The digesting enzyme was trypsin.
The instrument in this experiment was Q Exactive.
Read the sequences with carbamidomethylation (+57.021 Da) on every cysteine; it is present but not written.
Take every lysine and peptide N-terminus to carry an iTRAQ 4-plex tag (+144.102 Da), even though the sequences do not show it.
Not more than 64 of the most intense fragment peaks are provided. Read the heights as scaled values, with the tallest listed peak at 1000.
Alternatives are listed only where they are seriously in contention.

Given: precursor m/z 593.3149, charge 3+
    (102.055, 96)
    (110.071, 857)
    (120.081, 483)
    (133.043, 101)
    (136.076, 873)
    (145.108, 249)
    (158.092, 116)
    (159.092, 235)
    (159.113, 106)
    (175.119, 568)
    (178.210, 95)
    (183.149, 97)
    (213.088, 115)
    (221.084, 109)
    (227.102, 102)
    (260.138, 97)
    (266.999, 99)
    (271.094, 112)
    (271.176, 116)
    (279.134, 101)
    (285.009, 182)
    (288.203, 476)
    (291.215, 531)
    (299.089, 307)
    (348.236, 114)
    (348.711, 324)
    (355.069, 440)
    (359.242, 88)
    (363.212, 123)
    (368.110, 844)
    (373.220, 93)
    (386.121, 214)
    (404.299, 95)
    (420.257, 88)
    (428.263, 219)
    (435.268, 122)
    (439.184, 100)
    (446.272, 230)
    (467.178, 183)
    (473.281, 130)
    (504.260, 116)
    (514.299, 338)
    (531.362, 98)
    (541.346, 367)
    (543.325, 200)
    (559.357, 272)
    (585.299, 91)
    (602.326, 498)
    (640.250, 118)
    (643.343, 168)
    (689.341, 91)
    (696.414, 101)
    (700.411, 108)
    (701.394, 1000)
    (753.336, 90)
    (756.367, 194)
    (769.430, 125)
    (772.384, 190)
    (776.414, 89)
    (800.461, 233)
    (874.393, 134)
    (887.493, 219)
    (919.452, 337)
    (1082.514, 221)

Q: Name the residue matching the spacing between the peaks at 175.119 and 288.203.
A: Measured gap 113.084 versus residue mass 113.084: a match to leucine or isoleucine (L/I).

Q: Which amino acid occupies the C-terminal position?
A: Arginine [R].

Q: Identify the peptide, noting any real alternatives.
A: TLSLHYFEEPELR (secure)

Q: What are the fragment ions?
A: imm(Y) = 136.076, imm(H) = 110.071, y(1) = 175.119, imm(F) = 120.081, y(2) = 288.203, b(4)-18 = 541.346, y(4) = 514.299, y(7) = 919.452, b(5)^2 = 348.711, b(4) = 559.357, intact tag = 145.108, b(3) = 446.272, y(8) = 1082.514, b(3)-18 = 428.263, y(6) = 772.384, y(5) = 643.343, y(2)-17 = 271.176, y(1)-17 = 158.092, internal EP = 227.102, b(5) = 696.414, a(4) = 531.362, imm(E) = 102.055, b(2) = 359.242